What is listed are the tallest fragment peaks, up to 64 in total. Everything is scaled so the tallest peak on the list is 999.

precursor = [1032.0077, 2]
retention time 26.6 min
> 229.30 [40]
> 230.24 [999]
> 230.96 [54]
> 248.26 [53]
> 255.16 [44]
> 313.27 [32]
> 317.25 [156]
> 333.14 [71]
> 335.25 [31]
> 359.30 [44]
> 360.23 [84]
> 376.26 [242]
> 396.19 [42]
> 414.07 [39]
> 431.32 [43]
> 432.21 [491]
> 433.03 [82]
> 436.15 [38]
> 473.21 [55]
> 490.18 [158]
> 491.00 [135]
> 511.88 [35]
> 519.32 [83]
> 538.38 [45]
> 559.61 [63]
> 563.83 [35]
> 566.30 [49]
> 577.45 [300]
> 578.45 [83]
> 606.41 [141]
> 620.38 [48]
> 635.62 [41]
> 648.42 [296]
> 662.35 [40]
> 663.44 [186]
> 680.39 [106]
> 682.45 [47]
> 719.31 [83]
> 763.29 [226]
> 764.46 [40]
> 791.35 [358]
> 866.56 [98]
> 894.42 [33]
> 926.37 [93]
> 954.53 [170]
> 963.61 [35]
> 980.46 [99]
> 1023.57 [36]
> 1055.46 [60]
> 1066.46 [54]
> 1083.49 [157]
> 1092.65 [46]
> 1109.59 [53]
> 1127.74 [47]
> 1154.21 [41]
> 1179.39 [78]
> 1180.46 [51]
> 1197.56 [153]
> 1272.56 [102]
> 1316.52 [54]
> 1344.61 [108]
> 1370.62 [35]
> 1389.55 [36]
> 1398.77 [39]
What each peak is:
y1+: 376.26
y3+: 577.45
y4+: 648.42
y5+: 719.31
y6+: 866.56
y7+: 980.46
y8+: 1109.59
y9+: 1272.56
b1+: 317.25
b2+: 432.21
b3+: 519.32
b4+: 606.41
b5+: 663.44
b6+: 791.35
b7+: 954.53
b8+: 1083.49
b9+: 1197.56
b10+: 1344.61
y1-NH3+: 359.30
y7-NH3+: 963.61
y8-NH3+: 1092.65
b8-NH3+: 1066.46
b11-NH3+: 1398.77
b2+ iso1: 433.03
y3+ iso1: 578.45
ID: (tmt)-SDSSGQYENFAASNK(tmt)
Confidence in the match: 99%
Alternatives: none
Formula: C82[13C]8H137N21[15N]2O32
Theoretical neutral mass: 2062.0009 Da
Precursor mass error: -0.0 ppm
Intensity explained: 53%
Backbone bonds with an ion: 13 of 14
Protein: Apolipoprotein B-100 (Apob, E9Q414)
Protein positions: 1572-1586
Neutral mass: 2062.001 Da
Residues whose order the peaks leave open: S13-N14

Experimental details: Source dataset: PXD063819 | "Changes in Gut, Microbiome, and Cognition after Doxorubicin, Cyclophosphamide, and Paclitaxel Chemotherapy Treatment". The sample analysed here came from Mus musculus. The protease used was trypsin. MS instrument: Orbitrap Eclipse. Expect fragment mass errors of up to 0.5 m/z.